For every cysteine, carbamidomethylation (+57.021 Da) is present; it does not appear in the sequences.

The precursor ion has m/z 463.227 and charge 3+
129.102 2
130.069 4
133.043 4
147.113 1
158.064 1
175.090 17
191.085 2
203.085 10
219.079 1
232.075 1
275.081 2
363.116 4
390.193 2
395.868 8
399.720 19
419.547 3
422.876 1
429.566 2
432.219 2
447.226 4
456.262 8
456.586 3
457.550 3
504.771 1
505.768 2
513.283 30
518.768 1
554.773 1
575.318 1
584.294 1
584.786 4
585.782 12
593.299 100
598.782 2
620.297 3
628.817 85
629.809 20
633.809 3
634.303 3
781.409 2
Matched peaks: 399.720 is y6^2 | 456.262 is y7^2 +I | 513.283 is y8^2 +N | 593.299 is y9^2 +C | 395.868 is y9^3 | 628.817 is y10^2 +A | 419.547 is y10^3 | 203.085 is b2 +MA | 363.116 is b3 +C | 781.409 is y6-NH3 | 504.771 is y8-NH3^2 | 584.786 is y9-NH3^2 | 175.090 is a2 | 457.550 is precursor-NH3^3 | 232.075 is int(AC) | 275.081 is int(CN) | 133.043 is imm. C(cam)
Proposed peptides:
  MACNIPNQRQR, very strong
PTMs: only the fixed ones; Chemical formula: C54H94N22O17S2; Theoretical neutral mass: 1386.6609 Da; Explained intensity: 80%; Observed mass: 1386.659 Da

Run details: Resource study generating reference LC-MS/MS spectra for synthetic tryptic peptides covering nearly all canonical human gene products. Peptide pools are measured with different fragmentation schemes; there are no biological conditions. The sample: run type: standard. Precursors were fragmented using HCD. The sample consists of synthetic peptides.